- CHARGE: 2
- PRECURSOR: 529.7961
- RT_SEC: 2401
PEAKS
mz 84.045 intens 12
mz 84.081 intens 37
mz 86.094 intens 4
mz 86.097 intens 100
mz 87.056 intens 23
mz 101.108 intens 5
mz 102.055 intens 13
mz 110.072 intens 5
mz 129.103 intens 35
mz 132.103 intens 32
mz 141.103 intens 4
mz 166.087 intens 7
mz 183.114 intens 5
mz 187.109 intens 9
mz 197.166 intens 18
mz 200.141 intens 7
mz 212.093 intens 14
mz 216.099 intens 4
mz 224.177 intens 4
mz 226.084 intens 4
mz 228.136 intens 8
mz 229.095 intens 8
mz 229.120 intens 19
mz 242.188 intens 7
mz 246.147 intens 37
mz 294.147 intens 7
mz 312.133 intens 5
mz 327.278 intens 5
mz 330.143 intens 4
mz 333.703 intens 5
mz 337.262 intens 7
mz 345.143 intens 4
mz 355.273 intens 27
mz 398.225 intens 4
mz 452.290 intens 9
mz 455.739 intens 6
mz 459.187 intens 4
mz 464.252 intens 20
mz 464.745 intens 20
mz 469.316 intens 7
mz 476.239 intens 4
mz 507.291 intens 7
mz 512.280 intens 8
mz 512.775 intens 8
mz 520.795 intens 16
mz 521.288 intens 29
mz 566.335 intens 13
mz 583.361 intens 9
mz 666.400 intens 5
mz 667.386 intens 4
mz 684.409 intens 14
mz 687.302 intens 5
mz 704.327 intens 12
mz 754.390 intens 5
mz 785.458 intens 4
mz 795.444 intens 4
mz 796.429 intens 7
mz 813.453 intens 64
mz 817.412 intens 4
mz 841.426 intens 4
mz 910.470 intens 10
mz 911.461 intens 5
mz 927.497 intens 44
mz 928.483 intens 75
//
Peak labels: 86.097 imm L/I, 813.453 b(7), 927.497 b(8), 246.147 y(2), 84.081 imm K-NH3, 132.103 y(1), 521.288 prec-NH3²⁺, 355.273 b(3), 87.056 imm N, 464.252 b(8)²⁺, 229.120 y(2)-NH3, 520.795 prec-H2O²⁺, 684.409 b(6), 566.335 b(5)-NH3, 102.055 imm E, 704.327 y(6), 84.045 imm E-H2O, 910.470 b(8)-NH3, 452.290 b(4)-NH3, 583.361 b(5), 229.095 NN internal, 228.136 y(2)-H2O, 469.316 b(4), 242.188 b(2), 796.429 b(7)-NH3, 337.262 b(3)-H2O, 455.739 b(8)-NH3²⁺, 666.400 b(6)-H2O, 687.302 y(6)-NH3, 327.278 a(3), 101.108 a(1), 333.703 b(6)-H2O²⁺, 312.133 NNT-H2O internal, 459.187 NNTE internal, 795.444 b(7)-H2O, 785.458 a(7), 224.177 b(2)-H2O, 476.239 y(4), 330.143 NNT internal, 667.386 b(6)-NH3, 345.143 NTE internal, 817.412 y(7), 398.225 b(7)-H2O²⁺, 216.099 NT internal
Proposed peptide: KIINNTENL [0.99]
Modifications: none
Bond coverage: 7 of 8
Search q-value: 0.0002
Source protein: Phosphoserine aminotransferase (PSAT1, Q9Y617)
Location: 51-59
Observed mass: 1057.578 Da
Order not fixed by the main ion series: K1-I2

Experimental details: Taxonomy: Homo sapiens. Recorded for this sample: run type: fraction series; strain: SK-N-MC expressing HLA-A*02:01; material: cells; health: Ewing sarcoma; treatment: interferon gamma; dose: 100 IU/mL; time: 24 h; extract: HLA class I peptides (bb7.2 immunoprecipitation); fraction: 9. A protease was not used on the sample before the peptides were measured. The instrument in this experiment was Orbitrap Fusion; ions were fragmented by HCD.